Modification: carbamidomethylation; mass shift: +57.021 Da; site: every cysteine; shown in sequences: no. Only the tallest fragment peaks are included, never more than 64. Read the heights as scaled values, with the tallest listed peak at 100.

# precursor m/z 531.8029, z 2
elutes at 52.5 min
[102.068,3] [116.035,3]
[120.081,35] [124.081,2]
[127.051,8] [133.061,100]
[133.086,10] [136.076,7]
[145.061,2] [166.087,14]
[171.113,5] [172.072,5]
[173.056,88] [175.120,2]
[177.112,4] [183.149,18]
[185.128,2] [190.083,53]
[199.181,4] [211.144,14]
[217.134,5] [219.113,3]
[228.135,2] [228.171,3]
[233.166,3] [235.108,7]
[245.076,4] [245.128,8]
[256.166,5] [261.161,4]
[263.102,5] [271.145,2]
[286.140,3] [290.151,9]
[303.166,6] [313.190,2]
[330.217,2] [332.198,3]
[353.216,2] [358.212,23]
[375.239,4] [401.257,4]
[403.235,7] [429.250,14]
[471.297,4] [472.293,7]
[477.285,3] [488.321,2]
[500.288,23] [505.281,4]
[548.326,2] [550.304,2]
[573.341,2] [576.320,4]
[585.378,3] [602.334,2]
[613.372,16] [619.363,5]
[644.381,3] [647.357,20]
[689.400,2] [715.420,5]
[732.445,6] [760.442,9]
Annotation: 133.061 -> y1 +N, 190.083 -> y2 +G, 303.166 -> y3 +L, 245.128 -> b2 +FP, 358.212 -> b3 +I, 505.281 -> b4 +F, 576.320 -> b5 +A, 647.357 -> b6 +A, 760.442 -> b7 +L, 116.035 -> y1-NH3, 172.072 -> y2-H2O, 173.056 -> y2-NH3, 286.140 -> y3-NH3, 217.134 -> a2, 330.217 -> a3, 477.285 -> a4, 548.326 -> a5, 619.363 -> a6, 732.445 -> a7, 171.113 -> LG internal, 183.149 -> PI-CO internal, 185.128 -> AL internal, 211.144 -> PI internal, 219.113 -> FA internal, 233.166 -> IF-CO internal, 256.166 -> AAL internal, 261.161 -> IF internal, 290.151 -> FAA internal, 332.198 -> IFA internal, 403.235 -> IFAA internal, 429.250 -> PIFA internal, 500.288 -> PIFAA internal, 613.372 -> PIFAAL internal, 120.081 -> immonium F
Peptide matches:
  FPIFAALLGN, confident
Modifications: none; Theoretical neutral mass: 1061.5910 Da; Precursor mass error: +0.3 ppm; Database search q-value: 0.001; Order not shown by the fragments: F1-P2

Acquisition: Material from Homo sapiens was analysed. Experimental condition: strain: SH-SY5Y; material: cells; genotype: TurboID-TDP43 wild type; extract: streptavidin pull-down. Digest: trypsin. Which instrument and fragmentation? Q Exactive and HCD.